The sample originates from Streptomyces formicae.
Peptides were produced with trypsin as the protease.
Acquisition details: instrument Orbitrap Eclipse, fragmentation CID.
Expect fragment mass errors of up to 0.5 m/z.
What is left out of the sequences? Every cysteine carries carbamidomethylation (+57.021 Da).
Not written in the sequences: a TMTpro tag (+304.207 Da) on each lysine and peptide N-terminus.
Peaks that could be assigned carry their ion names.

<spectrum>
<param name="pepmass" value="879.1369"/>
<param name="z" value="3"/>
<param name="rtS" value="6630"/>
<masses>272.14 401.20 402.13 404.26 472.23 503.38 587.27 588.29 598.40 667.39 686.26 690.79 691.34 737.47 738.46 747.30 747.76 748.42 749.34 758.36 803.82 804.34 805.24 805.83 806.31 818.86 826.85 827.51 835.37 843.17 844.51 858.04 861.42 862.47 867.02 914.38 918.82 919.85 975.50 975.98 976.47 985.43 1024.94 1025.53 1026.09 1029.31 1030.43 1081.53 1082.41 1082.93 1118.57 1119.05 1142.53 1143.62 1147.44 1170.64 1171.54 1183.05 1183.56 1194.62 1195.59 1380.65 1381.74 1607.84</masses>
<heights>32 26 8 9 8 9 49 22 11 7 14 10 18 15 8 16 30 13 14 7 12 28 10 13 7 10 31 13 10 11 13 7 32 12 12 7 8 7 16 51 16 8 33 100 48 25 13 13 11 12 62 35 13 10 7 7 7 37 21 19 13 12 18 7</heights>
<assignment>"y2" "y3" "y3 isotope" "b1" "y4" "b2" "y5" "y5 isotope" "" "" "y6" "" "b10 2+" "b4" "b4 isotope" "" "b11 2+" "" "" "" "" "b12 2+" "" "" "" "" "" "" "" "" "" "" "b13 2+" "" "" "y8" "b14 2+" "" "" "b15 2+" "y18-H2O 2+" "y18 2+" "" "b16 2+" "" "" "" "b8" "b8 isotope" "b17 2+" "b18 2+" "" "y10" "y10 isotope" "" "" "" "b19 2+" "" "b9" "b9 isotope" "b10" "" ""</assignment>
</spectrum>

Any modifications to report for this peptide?
No, nothing to report.

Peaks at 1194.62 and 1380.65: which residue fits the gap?
The distance between the peaks is 186.03, which fits the residue mass of tryptophan (W), 186.08.

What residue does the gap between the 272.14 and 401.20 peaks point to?
The difference is 129.06, which corresponds to glutamate (E), residue mass 129.04.

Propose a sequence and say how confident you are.
1) VVYASAGELWLLDDLVDAEPR (prob. 0.99)

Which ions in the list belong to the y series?
y2, y3, y4, y5, y6, y8, y10 and y18.